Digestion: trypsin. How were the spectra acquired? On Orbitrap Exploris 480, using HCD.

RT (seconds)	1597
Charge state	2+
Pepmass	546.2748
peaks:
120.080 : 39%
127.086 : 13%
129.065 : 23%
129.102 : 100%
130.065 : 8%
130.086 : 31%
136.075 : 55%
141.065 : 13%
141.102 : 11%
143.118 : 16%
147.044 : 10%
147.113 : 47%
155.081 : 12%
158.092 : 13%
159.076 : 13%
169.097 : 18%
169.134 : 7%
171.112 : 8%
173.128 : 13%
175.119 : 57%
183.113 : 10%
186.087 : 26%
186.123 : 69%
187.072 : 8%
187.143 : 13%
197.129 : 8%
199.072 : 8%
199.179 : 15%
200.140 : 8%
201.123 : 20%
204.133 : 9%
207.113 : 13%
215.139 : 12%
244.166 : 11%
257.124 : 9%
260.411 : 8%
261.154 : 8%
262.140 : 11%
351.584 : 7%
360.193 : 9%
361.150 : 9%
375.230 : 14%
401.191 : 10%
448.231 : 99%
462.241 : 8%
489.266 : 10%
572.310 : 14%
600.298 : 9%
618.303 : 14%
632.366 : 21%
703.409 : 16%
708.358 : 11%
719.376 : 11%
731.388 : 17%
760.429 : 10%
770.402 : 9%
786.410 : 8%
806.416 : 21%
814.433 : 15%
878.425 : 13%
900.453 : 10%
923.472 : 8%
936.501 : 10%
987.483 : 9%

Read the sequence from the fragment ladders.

The 2+ precursor ion, m/z 546.2748, has neutral mass 1090.535 Da.

The y ions, taken from the C-terminus, build up from water plus a proton (19.018):
y1 147.113: +128.095 = K
y2 262.140: +115.027 = D
y3 375.230: +113.090 = L/I
y4 489.266: +114.036 = N
y5 618.303: +129.037 = E
y6 731.388: +113.085 = L/I
y7 878.425: +147.037 = M(+15.99)
Intact peptide (MH+) less the final y ion: 213.12 = perhaps G + R, or N + V (order unknown)

These steps get as far as <213.12>M[Oxidation]LENLDK, leaving the gaps open. I and L are not distinguished.

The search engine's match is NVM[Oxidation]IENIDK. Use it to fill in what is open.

Gap 213.12 -> NV (213.111)
Its calculated mass is 1090.533 Da, and the precursor gives 1090.535.

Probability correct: 99%
Ion assignments: 129.102 is y1-18 | 130.086 is y1-17 | 147.113 is y1 | 186.123 is a2 | 262.140 is y2 | 360.193 is int. VM[Oxidation]I | 361.150 is b3 | 375.230 is y3 | 489.266 is y4 | 600.298 is y5-18 | 618.303 is y5 | 731.388 is y6 | 814.433 is y7-64 | 878.425 is y7